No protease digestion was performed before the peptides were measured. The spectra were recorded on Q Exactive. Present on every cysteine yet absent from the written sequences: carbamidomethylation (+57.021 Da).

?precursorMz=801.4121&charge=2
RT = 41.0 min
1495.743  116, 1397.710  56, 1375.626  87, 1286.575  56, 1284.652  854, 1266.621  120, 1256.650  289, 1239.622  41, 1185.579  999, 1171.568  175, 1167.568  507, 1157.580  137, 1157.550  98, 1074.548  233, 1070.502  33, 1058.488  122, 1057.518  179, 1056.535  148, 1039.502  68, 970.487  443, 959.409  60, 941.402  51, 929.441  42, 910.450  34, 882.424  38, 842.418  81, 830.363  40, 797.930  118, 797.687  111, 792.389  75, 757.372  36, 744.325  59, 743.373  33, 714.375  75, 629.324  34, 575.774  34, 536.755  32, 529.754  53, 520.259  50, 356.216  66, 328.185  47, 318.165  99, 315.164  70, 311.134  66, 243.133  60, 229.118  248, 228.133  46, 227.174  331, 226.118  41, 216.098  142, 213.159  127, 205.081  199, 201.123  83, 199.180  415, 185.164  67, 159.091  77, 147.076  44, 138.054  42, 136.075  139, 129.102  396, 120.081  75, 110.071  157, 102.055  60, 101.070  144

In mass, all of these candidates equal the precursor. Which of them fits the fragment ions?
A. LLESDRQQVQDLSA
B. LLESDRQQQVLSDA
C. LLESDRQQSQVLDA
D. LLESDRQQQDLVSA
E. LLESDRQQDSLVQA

C
b and y ions matched to peaks: 5 for A, 7 for B, 11 for C, 5 for D and 5 for E.

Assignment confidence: 99%
Matched peaks: 205.081 [y2 +DA], 318.165 [y3 +L], 1375.626 [y12], 227.174 [b2 +LL], 356.216 [b3 +E], 714.375 [b6 +SDR], 842.418 [b7 +Q], 970.487 [b8 +Q], 1057.518 [b9 +S], 1185.579 [b10 +Q], 1284.652 [b11 +V], 1397.710 [b12 +L], 1039.502 [b9-H2O], 520.259 [b9-H2O^2], 1167.568 [b10-H2O], 1266.621 [b11-H2O], 1495.743 [b13-NH3], 199.180 [a2], 1157.580 [a10], 1256.650 [a11], 792.389 [parent-H2O^2], 185.164 [internal-VL-CO], 201.123 [internal-LD-CO], 213.159 [internal-VL], 216.098 [internal-QS], 228.133 [internal-QV], 229.118 [internal-LD], 243.133 [internal-LE], 315.164 [internal-SQV], 328.185 [internal-VLD], 101.070 [Q immonium], 102.055 [E immonium]